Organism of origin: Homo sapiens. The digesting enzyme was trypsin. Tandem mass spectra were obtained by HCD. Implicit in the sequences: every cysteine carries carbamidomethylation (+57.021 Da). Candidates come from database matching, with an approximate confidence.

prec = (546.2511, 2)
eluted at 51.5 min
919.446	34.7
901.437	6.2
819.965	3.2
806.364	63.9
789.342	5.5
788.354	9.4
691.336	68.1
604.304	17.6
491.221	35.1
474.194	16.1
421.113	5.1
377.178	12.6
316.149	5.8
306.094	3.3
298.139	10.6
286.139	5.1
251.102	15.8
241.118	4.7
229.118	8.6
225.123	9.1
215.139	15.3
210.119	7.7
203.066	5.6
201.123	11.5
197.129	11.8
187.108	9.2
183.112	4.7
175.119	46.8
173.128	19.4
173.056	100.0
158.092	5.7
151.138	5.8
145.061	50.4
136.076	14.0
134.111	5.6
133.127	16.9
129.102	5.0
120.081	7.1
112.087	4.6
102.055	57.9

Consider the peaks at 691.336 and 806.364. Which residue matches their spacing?
The two peaks differ by 115.028; this matches aspartate (D), residue mass 115.027.

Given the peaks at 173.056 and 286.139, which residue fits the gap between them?
The gap is 113.083, which matches leucine or isoleucine (L/I), residue mass 113.084.

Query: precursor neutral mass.
1090.488 Da, i.e. (m/z − 1.00728) × 2.

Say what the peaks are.
y1 +R = 175.12 | y3 +SD = 377.18 | y4 +N = 491.22 | y5 +L = 604.30 | y6 +S = 691.34 | y7 +D = 806.36 | y8 +L = 919.45 | b1 +(carb)-E = 173.06 | b2 +L = 286.14 | y1-NH3 = 158.09 | y4-NH3 = 474.19 | y7-H2O = 788.35 | y7-NH3 = 789.34 | y8-H2O = 901.44 | a1 = 145.06 | internal-SL-CO = 173.13 | internal-SL-H2O = 183.11 | internal-SL = 201.12 | internal-DS = 203.07 | internal-LD = 229.12 | internal-LDS-H2O = 298.14 | internal-LDS = 316.15 | imm E = 102.06 | imm R-NH3 = 112.09

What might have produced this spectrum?
(carb)-ELDSLNSDR - 0.99

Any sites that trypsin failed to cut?
No missed cleavages.